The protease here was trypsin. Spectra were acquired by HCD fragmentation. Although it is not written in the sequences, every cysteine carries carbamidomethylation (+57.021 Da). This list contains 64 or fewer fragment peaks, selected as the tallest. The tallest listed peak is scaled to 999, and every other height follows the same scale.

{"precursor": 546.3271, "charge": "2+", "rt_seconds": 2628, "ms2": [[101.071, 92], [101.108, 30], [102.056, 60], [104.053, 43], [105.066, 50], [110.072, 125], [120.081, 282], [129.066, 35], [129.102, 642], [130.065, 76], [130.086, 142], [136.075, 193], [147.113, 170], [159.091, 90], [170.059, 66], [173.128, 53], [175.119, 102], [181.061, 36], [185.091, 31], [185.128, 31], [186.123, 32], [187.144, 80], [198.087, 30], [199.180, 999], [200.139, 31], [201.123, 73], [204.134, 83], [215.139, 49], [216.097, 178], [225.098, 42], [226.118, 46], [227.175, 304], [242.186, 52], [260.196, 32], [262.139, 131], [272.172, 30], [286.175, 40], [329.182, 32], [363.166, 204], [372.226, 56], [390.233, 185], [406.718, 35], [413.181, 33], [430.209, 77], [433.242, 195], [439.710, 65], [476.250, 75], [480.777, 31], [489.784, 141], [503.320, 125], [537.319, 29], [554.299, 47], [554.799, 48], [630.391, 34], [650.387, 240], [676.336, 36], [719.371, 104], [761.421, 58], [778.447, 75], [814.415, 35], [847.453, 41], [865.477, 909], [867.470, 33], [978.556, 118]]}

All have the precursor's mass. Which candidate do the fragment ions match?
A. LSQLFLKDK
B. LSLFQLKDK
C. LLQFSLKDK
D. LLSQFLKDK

Option D: LLSQFLKDK. Matching the b and y ions to the spectrum gives 9 for A, 8 for B, 9 for C and 11 for D.

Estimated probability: 99%
Peak annotations:
101.071	Imm-Q
101.108	Imm-K
120.081	Imm-F
129.102	y1-H2O
130.086	y1-NH3
147.113	y1
173.128	internal LS-CO
198.087	internal SQ-H2O
199.180	a2
201.123	internal LS
216.097	internal SQ
227.175	b2
242.186	internal LK
262.139	y2
329.182	internal LSQ
363.166	internal SQF
372.226	y3-H2O
390.233	y3
433.242	y7++
476.250	internal LSQF
480.777	y8-H2O++
489.784	y8++
503.320	y4
537.319	precursor-H2O++
650.387	y5
761.421	y6-NH3
778.447	y6
865.477	y7
978.556	y8